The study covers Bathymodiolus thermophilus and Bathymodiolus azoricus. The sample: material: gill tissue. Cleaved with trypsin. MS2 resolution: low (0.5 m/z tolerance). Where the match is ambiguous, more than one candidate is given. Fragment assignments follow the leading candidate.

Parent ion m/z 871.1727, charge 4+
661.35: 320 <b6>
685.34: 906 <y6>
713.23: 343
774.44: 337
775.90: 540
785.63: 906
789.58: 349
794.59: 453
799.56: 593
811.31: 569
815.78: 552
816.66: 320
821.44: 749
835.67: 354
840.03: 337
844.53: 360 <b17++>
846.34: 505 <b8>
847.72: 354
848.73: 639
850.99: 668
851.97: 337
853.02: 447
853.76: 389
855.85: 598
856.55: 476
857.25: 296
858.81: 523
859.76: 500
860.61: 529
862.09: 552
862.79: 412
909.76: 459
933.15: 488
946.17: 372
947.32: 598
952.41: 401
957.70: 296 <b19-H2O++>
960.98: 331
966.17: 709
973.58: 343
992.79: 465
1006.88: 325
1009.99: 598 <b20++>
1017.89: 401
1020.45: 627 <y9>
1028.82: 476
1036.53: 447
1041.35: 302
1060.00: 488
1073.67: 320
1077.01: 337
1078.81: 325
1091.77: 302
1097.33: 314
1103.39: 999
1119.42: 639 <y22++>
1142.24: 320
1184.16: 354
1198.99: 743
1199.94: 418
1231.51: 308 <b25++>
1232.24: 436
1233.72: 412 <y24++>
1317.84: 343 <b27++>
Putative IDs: {"AEVFDVANAVLDGTDAVMLSAETAAGDYPENAVR": "good"}
PTMs: none
Formula: C149H233N39O55S
Theoretical neutral mass: 3480.6355 Da
Precursor error: +7.5 ppm
Bond coverage: 9 of 33
Neutral mass: 3480.662 Da
Order not shown by the fragments: A1-V6, A7-N8, A9-V10, L11-D12, G13-V17, M18-S20, A21-A25, G26-D27, P29-R34